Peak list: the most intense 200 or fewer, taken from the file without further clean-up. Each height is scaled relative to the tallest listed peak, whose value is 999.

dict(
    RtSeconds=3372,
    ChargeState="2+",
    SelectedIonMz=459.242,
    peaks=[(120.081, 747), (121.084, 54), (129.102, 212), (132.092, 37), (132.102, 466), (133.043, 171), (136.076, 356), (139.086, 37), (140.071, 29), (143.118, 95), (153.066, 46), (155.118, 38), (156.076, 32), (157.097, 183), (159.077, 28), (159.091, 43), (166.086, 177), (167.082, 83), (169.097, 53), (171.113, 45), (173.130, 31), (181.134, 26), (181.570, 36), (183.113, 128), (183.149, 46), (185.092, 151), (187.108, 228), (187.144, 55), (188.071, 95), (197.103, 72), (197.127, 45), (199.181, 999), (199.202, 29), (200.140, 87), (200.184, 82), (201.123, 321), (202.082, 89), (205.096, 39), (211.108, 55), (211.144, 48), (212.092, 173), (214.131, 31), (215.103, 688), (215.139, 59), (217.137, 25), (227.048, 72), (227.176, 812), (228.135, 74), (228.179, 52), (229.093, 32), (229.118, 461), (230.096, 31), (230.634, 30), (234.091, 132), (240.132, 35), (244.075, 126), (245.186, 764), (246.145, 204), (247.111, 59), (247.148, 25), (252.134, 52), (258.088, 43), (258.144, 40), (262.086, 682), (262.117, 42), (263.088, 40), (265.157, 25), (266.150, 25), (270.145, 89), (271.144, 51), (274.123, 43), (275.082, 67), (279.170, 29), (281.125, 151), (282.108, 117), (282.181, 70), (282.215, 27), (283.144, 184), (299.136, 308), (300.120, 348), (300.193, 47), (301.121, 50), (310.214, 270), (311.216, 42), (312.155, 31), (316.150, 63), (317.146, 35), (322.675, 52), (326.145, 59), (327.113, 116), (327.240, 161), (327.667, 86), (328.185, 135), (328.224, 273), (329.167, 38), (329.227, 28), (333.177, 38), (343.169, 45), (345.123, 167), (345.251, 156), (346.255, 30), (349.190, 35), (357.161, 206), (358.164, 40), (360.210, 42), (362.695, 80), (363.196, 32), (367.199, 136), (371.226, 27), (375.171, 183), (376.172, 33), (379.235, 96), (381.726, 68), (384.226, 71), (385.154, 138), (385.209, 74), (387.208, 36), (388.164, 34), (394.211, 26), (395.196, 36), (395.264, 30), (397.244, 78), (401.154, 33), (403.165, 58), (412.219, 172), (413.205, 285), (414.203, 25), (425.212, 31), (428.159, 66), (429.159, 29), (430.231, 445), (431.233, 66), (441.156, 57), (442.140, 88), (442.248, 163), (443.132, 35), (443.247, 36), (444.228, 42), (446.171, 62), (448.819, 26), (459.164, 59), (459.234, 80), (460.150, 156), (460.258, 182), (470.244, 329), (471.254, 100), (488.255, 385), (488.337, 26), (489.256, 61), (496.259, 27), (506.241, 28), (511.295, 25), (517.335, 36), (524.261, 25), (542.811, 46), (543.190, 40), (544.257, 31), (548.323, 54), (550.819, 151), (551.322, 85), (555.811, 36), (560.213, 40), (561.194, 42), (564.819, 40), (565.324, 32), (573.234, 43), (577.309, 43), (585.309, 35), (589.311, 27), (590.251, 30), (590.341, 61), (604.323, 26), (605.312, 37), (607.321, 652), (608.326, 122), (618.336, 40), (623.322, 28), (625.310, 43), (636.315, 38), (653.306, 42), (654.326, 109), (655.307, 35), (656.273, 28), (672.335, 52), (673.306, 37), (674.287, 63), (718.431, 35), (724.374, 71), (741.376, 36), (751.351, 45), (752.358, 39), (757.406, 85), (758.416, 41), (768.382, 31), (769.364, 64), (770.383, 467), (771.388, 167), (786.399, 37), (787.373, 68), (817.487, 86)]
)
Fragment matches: a2+ at 199.181 | b2+ at 227.176 | y1+ at 132.102 | y2-NH3+ at 229.118 | y4+ at 430.231 | b4+ at 488.255 | b4-H2O+ at 470.244 | internal-PSN at 299.136 | y4-NH3+ at 413.205 | b3+ at 328.224 | b3-H2O+ at 310.214 | internal-LTC(cam)-H2O at 357.161 | y2+ at 246.145 | internal-LTC(cam) at 375.171 | a4+ at 460.258 | y4-H2O+ at 412.219 | imm C(cam) at 133.043 | internal-C(cam)PS at 345.123 | internal-PSN-H2O at 281.125 | internal-C(cam)PS-H2O at 327.113 | b6-H2O+ at 654.326 | a2+ iso1 at 200.184 | y2-H2O+ at 228.135 | y7-NH3+ at 787.373 | y4+ iso1 at 431.233 | b7-NH3+ at 769.364 | y3-NH3+ at 316.150 | y6-NH3+ at 674.287 | internal-TC(cam)PS at 446.171 | b4+ iso1 at 489.256 | internal-C(cam)PSN at 459.164 | b2+ iso1 at 228.179 | b6+ at 672.335 | y5-NH3+ at 573.234 | b3-H2O+ iso1 at 311.216 | internal-LTC(cam)-H2O iso1 at 358.164 | y3+ at 333.177 | y6-H2O+ at 673.306 | b5+ at 585.309 | internal-LTC(cam) iso1 at 376.172 | b7-H2O+ at 768.382 | y5+ at 590.251 | b3+ iso1 at 329.227 | y2+ iso1 at 247.148
First choice: ILTC(cam)PSNL
Estimated probability: 0.99
PTMs: carbamidomethylation on C4
Matched intensity: 36%
Neutral mass: 916.469 Da

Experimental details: The analysed material came from Homo sapiens. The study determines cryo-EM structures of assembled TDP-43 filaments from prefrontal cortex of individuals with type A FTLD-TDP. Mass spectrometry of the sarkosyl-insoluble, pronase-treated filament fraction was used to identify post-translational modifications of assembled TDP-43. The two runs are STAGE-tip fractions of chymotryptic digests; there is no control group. The peptides result from digestion with chymotrypsin. Mass spectrometer Orbitrap Eclipse, fragmentation HCD.